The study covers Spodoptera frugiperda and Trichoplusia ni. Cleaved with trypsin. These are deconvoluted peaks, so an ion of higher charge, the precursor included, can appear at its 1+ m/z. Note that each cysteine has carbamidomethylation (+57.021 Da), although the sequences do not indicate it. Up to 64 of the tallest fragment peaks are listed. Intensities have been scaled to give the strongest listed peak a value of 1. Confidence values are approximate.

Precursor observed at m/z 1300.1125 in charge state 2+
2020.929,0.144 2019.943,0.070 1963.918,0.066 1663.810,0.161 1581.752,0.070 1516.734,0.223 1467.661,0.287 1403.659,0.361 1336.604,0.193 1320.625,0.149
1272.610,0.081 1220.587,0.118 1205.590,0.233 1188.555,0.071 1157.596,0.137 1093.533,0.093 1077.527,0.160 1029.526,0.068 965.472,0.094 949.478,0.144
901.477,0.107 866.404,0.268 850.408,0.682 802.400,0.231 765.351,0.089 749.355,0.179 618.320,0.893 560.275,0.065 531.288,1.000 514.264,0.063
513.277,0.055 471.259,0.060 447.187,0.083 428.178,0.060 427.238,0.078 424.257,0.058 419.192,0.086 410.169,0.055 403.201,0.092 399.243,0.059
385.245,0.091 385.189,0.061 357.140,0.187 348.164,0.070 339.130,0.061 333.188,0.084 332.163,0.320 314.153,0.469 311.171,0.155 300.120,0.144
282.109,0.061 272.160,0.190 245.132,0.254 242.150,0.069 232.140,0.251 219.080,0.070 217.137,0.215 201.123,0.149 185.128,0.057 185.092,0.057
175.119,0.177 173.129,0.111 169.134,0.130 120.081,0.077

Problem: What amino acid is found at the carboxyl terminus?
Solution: Arginine, i.e. R.

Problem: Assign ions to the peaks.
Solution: 120.081 -> imm F | 173.129 -> int SL-CO | 175.119 -> y1 | 185.092 -> int PS | 185.128 -> int LA | 201.123 -> int SL | 217.137 -> a2 | 219.080 -> int MS | 232.140 -> y2 | 242.150 -> int LAG | 245.132 -> b2 | 272.160 -> int SLA | 282.109 -> int PSD-H2O | 300.120 -> int PSD | 314.153 -> b3-H2O | 332.163 -> b3 | 333.188 -> y3 | 357.140 -> int GPSD | 403.201 -> int MSLA | 427.238 -> b4-H2O | 447.187 -> int PSDF | 513.277 -> y5-H2O | 514.264 -> y5-NH3 | 531.288 -> y5 | 560.275 -> int PSDFL | 618.320 -> y6 | 749.355 -> y7 | 850.408 -> y8 | 949.478 -> y9 | 1077.527 -> y10 | 1205.590 -> y11 | 1320.625 -> y12 | 1403.659 -> y13-CH4SO | 1467.661 -> y13 | 1516.734 -> y14-CH4SO | 1663.810 -> y15-CH4SO | 2019.943 -> y19-CH4SO

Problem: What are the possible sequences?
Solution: LMSLAGPSDFLM[+15.9949]DQQVTMSPTTGR
Chance of being right: 99%

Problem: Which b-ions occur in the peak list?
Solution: b2 and b3.

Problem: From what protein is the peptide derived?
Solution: BCL2-associated athanogene 6 (LOC118268583, A0A9R0D3S9, Spodoptera frugiperda), residues 108 to 131 (shared; other genes: 1).